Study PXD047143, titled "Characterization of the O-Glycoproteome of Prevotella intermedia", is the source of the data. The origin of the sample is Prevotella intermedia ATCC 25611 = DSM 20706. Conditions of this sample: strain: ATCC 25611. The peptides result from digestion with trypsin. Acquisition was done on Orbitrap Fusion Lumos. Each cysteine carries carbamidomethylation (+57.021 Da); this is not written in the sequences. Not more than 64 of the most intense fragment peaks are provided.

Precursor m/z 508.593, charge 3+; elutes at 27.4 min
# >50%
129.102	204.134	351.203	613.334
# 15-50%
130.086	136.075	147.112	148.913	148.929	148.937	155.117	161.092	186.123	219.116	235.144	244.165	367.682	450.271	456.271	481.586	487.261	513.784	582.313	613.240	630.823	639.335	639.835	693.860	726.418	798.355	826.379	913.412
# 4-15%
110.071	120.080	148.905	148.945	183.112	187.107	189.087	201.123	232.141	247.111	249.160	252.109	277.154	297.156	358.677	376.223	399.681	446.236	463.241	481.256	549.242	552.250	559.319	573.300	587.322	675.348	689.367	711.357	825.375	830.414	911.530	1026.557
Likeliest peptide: M(ox)VNHDGKIYVFGK [0.99]
Modifications: oxidation on M1
Formula: C69H106N18O19S
Explained intensity: 66%
Bonds covered: 10 of 12
Peak annotations: 110.071 (imm H) | 120.080 (imm F) | 129.102 (y1-H2O) | 130.086 (y1-NH3) | 136.075 (imm Y) | 147.112 (y1) | 183.112 (b2-CH4SO) | 186.123 (y2-H2O) | 187.107 (y2-NH3) | 204.134 (y2) | 219.116 (a2) | 247.111 (b2) | 249.160 (IY-CO internal) | 252.109 (NH internal) | 277.154 (IY internal) | 297.156 (b3-CH4SO) | 351.203 (y3) | 376.223 (IYV internal) | 399.681 (b7²⁺) | 450.271 (y4) | 456.271 (y8²⁺) | 487.261 (precursor-CH4SO³⁺) | 513.784 (y9²⁺) | 549.242 (b5-CH4SO) | 582.313 (y10²⁺) | 613.240 (b5) | 613.334 (y5) | 630.823 (y11-NH3²⁺) | 639.335 (y11²⁺) | 639.835 (y11²⁺ M+1) | 726.418 (y6) | 798.355 (b7) | 911.530 (y8) | 1026.557 (y9)